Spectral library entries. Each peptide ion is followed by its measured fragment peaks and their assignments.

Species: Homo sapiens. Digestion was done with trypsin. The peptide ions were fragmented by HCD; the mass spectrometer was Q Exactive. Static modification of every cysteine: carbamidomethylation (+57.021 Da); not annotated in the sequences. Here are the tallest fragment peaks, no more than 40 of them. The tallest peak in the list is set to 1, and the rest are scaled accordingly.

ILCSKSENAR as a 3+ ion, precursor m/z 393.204
84.081 [0.04] [imm(K-17)]  86.097 [1.00] [imm(L/I)]  116.017 [0.03]
129.102 [0.17]  131.118 [0.09]  133.043 [0.17] [imm(C(cam))]
149.023 [0.06]  157.061 [0.03]  167.034 [0.06]
175.119 [0.08] [y1]  199.180 [0.27] [a2]  216.133 [0.05] [SK internal]
220.075 [0.05] [CS-28 internal]  227.176 [0.04] [b2]  246.126 [0.02] [LC-28 internal]
248.070 [0.04] [CS internal]  257.095 [0.03]  262.151 [0.10]
265.960 [0.08]  274.122 [0.06] [LC internal]  279.159 [0.04]
280.162 [0.06]  300.113 [0.03]  317.136 [0.06]
352.686 [0.04] [y6(2+)]  360.199 [0.04] [y3]  361.220 [0.07]
396.203 [0.07] [y7(2+)]  467.213 [0.08] [y8-18(2+)]  467.707 [0.09] [y8-17(2+)]
476.219 [0.41] [y8(2+)]  483.216 [0.02]  489.243 [0.06] [y4]
501.221 [0.04]  521.249 [0.09]  532.761 [0.24] [y9(2+)]
576.273 [0.32] [y5]  661.257 [0.03]  704.369 [0.12] [y6]
791.399 [0.20] [y7]
Estimated confidence: almost certain

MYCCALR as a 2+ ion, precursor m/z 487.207
69.056 [0.08]  70.066 [0.09]  74.061 [0.03]
75.479 [0.03]  86.097 [0.10] [imm(L/I)]  97.171 [0.03]
104.046 [0.02]  104.053 [0.66] [imm(M)]  133.043 [0.18] [imm(C(cam))]
136.076 [0.31] [imm(Y)]  148.075 [0.02]  175.119 [0.20] [y1]
178.052 [0.04]  178.066 [0.02]  181.097 [0.07]
185.128 [0.03] [AL internal]  193.097 [0.02]  210.025 [0.07]
222.095 [0.35]  263.964 [0.02]  267.116 [1.00] [a2]
288.203 [0.03] [y2]  295.112 [0.09] [b2]  321.069 [0.03] [CC internal]
324.101 [0.04] [YC internal]  335.996 [0.02]  338.035 [0.05]
340.153 [0.05] [y5(2+)]  359.239 [0.13] [y3]  392.105 [0.07] [CCA internal]
421.687 [0.02] [y6(2+)]  427.026 [0.23]  455.142 [0.02] [b3]
470.039 [0.04]  519.271 [0.32] [y4]  662.280 [0.02] [y5-17]
679.300 [0.85] [y5]  681.296 [0.09]  842.363 [0.23] [y6]
844.359 [0.02]
Estimated confidence: almost certain